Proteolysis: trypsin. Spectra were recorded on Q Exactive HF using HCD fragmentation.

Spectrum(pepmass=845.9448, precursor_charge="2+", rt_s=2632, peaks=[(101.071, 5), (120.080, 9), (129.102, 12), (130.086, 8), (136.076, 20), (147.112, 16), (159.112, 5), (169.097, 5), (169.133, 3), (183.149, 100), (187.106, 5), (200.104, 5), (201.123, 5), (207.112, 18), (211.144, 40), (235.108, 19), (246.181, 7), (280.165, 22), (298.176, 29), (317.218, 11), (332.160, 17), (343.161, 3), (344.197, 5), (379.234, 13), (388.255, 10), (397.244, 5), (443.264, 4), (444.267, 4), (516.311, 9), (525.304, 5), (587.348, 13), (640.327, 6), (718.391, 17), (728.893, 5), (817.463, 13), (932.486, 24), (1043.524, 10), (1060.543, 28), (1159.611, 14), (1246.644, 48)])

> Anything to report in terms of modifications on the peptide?
None.

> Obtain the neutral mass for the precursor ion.
The m/z less the proton mass (1.00728), all multiplied by 2, is 1689.875 Da.

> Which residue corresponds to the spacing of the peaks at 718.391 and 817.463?
The peaks are 99.072 apart, matching valine (V) with residue mass 99.068.

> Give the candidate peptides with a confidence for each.
YAPISVQDVMAQAAVK
Conf.: 99%
Alternatives: none

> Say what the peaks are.
183.15 = int PI-CO; 1246.64 = y12; 211.14 = int PI; 298.18 = int PIS; 1060.54 = y10; 932.49 = y9; 280.17 = int PIS-H2O; 136.08 = imm. Y; 235.11 = b2; 207.11 = a2; 718.39 = y7; 332.16 = b3; 147.11 = y1; 1159.61 = y11; 587.35 = y6; 817.46 = y8; 129.10 = y1-H2O; 317.22 = y3; 1043.52 = y10-NH3; 388.26 = y4; 516.31 = y5; 130.09 = y1-NH3; 246.18 = y2; 640.33 = int PISVQD; 169.10 = int AP; 159.11 = int SV-CO; 101.07 = imm. Q; 397.24 = int PISV; 728.89 = y14²⁺; 201.12 = int IS; 187.11 = int SV; 200.10 = int AQ; 525.30 = int PISVQ; 343.16 = int VQD

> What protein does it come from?
ATP-grasp domain-containing protein (PCOR1329_LOCUS4441, A0ABN9PN23, Prorocentrum cordatum), residues 354 to 369.